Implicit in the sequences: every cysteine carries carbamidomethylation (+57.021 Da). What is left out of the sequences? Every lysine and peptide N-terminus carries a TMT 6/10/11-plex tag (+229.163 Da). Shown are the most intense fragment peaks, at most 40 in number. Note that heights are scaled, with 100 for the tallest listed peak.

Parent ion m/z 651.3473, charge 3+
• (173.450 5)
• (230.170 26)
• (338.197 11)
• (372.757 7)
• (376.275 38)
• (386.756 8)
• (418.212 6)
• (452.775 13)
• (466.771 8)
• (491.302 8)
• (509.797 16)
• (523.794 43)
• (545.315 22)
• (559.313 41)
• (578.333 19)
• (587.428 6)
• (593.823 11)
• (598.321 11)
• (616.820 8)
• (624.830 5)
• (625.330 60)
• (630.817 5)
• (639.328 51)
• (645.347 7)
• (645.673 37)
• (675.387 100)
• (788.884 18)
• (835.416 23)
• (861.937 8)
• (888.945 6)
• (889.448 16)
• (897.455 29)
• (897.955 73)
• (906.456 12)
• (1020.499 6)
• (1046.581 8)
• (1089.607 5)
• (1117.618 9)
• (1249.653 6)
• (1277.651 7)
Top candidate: KGQCNACPSDK, firm, 99%
PTMs: only the fixed ones
Chemical formula: C72[13C]12H141N20[15N]3O25S2
Mass error: -1.2 ppm
Share of listed intensity explained: 63%
Backbone bonds with an ion: 9 of 10
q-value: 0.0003
From protein: EP1-like glycoprotein 3 (At1g78850, Q9ZVA4)
Protein positions: 329-339
Species: Arabidopsis thaliana
Ion assignments:
intact tag	230.170
y4²⁺	338.197
y1	376.275
b3²⁺	386.756
y5²⁺	418.212
b4²⁺	466.771
y2	491.302
b5²⁺	523.794
b6²⁺	559.313
y3	578.333
b1	587.428
b7-NH3²⁺	630.817
b7²⁺	639.328
precursor-H2O³⁺	645.347
precursor-NH3³⁺	645.673
y4	675.387
b10²⁺	788.884
y5	835.416
y6	906.456
y7	1020.499
b5	1046.581
b6	1117.618
a7	1249.653
b7	1277.651

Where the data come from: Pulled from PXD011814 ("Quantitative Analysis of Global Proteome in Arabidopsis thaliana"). The sample originates from Arabidopsis thaliana. Sample conditions: material: seedling. Digestion enzyme: trypsin. Instrument: Q Exactive (fragmentation by HCD).